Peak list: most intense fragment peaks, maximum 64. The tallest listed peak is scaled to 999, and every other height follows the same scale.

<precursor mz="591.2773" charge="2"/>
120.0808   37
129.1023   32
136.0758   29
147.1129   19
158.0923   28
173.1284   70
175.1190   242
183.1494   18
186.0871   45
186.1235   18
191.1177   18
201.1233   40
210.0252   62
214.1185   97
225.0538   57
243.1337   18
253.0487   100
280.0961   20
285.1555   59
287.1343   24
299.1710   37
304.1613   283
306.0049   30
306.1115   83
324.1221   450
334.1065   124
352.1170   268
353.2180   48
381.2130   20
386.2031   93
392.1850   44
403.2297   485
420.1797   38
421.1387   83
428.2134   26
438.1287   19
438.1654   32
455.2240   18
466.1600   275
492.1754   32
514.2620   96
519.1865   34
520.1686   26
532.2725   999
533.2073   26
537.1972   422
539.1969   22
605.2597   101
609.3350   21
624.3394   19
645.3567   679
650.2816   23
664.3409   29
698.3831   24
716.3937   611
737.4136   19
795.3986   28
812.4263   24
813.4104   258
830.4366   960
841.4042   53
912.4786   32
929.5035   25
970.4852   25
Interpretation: C[Trioxidation]TVNALEVER
How sure: 85%
Close rivals: something else [15%]
Modifications: trioxidation on C1; Molecular formula: C46H80N14O20S; Calculated mass: 1180.5394 Da; Precursor mass error: +0.5 ppm; Intensity explained: 88%; Cleavages seen: 8 of 9; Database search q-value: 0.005; Precursor neutral mass: 1180.540 Da
Fragment assignments: [(158.0923, "y1-NH3"), (173.1284, "internal TV-CO"), (175.1190, "y1"), (186.0871, "internal NA"), (186.1235, "internal VN-CO"), (201.1233, "internal TV"), (214.1185, "internal VN"), (225.0538, "a2"), (243.1337, "internal LE"), (253.0487, "b2"), (285.1555, "internal VNA"), (287.1343, "y2-NH3"), (299.1710, "internal NAL"), (304.1613, "y2"), (324.1221, "a3"), (334.1065, "b3-H2O"), (352.1170, "b3"), (386.2031, "y3-NH3"), (403.2297, "y3"), (428.2134, "internal NALE"), (438.1654, "a4"), (466.1600, "b4"), (514.2620, "y4-H2O"), (519.1865, "b5-H2O"), (520.1686, "b5-NH3"), (532.2725, "y4"), (537.1972, "b5"), (645.3567, "y5"), (650.2816, "b6"), (698.3831, "y6-H2O"), (716.3937, "y6"), (812.4263, "y7-H2O"), (813.4104, "y7-NH3"), (830.4366, "y7"), (912.4786, "y8-NH3"), (929.5035, "y8")]

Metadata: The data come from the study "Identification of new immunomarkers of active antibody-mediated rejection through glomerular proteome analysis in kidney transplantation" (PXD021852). Sample: Homo sapiens. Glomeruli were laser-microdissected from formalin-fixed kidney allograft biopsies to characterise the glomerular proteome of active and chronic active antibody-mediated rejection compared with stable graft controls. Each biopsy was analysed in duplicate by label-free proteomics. Conditions of this sample: material: laser-microdissected glomeruli from FFPE kidney allograft biopsy. The enzyme used for digestion was trypsin. Instrument = Orbitrap Fusion Lumos.